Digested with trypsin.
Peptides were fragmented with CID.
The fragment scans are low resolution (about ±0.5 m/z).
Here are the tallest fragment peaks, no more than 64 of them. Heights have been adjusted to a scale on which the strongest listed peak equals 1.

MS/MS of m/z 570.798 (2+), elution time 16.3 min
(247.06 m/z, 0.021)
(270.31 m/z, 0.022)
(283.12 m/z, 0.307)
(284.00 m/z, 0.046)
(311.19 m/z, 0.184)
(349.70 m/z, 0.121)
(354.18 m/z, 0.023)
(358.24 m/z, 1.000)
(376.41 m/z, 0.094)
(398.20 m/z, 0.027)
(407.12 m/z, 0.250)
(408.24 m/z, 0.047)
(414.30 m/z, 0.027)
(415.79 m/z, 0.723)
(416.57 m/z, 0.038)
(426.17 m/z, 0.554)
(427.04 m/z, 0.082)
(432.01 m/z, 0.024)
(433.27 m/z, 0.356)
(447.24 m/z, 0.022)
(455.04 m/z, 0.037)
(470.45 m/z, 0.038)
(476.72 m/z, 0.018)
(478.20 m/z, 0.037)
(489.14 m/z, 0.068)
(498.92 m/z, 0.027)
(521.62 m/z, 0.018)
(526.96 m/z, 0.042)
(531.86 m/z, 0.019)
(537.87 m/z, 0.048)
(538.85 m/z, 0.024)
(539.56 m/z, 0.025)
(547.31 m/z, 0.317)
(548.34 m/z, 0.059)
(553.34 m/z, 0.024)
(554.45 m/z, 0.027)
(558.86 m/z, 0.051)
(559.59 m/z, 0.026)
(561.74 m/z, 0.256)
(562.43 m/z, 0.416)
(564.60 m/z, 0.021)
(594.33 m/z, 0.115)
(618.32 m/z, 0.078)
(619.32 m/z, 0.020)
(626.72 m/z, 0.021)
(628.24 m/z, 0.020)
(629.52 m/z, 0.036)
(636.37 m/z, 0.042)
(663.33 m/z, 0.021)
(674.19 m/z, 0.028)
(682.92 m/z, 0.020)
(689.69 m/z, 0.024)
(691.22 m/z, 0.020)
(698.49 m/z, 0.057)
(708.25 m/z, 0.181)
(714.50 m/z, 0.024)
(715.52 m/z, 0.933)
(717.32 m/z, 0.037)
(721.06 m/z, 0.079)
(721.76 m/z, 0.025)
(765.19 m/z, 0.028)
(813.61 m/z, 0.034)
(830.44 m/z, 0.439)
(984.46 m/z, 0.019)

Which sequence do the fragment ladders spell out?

A precursor at m/z 570.798 with charge 2+ means a neutral mass of 1139.581 Da.

y ions in order from the C-terminus, measured from water plus a proton (19.018):
y1 376.41: +357.39 = K(+229.16)
y2 433.27: +56.86 = G
y3 547.31: +114.04 = N
y4 618.32: +71.01 = A
y5 715.52: +97.20 = P
y6 830.44: +114.92 = D
Subtract the last y ion from the whole peptide (MH+): 310.15 = a gap that could be F + Y, or M(+15.99) + Y

The b series is read from the N-terminus and starts from a proton (1.007):
b2 311.19: +310.18 = a gap that could be F + Y, or M(+15.99) + Y
b3 426.17: +114.98 = D
b5 594.33: +168.16 = a gap that could be A + P
b6 708.25: +113.92 = N
Subtract the last b ion from the whole peptide (MH+, less water): 414.33 = a gap that could be G + K(+229.16)

From these steps alone: [gap 310.18]DPANGK(+229.16).

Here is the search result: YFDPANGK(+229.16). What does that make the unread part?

YF weighs 310.132, for the gap of 310.18.
Peptide mass: 1139.581 Da (calculated).

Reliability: secure
Assigned peaks: 358.24 = y1-H2O or y5^2, 715.52 = y5, 415.79 = y6^2, 426.17 = b3, 830.44 = y6, 433.27 = y2, 547.31 = y3, 283.12 = a2, 561.74 = precursor-H2O^2, 311.19 = b2, 708.25 = b6, 594.33 = b5, 376.41 = y1, 427.04 = b3 iso1, 618.32 = y4, 548.34 = y3 iso1, 698.49 = y5-NH3, 398.20 = a3, 619.32 = y4 iso1, 691.22 = b6-NH3